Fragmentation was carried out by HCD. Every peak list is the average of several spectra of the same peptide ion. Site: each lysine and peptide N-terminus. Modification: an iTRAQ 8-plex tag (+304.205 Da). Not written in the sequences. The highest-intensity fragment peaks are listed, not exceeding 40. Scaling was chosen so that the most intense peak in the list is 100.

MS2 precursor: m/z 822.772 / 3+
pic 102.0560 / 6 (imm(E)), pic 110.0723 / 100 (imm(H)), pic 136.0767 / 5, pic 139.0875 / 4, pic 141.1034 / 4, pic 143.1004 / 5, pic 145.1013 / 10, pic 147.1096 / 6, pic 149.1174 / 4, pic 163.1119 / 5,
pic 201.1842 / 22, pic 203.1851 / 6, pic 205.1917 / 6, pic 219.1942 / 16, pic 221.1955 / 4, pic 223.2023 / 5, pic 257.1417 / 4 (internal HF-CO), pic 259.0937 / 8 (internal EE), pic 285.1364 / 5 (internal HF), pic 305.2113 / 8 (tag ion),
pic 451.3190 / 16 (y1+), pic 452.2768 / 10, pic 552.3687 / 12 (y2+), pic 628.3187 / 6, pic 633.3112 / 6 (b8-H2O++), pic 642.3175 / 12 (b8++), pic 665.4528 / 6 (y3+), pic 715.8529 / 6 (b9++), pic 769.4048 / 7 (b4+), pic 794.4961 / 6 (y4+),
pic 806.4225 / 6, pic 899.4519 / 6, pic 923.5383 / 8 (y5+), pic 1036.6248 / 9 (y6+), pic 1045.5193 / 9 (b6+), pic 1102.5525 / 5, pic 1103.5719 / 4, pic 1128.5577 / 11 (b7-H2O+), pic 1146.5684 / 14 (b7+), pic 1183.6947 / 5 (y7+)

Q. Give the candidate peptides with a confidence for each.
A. FTSEEFTHFLEELTK (confidence 0.99)

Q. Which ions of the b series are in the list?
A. b4, b6, b7, b8 and b9.

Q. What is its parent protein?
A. Enolase (eno, P0A6P9), residues 268 to 282.

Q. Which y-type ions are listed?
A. y1, y2, y3, y4, y5, y6 and y7.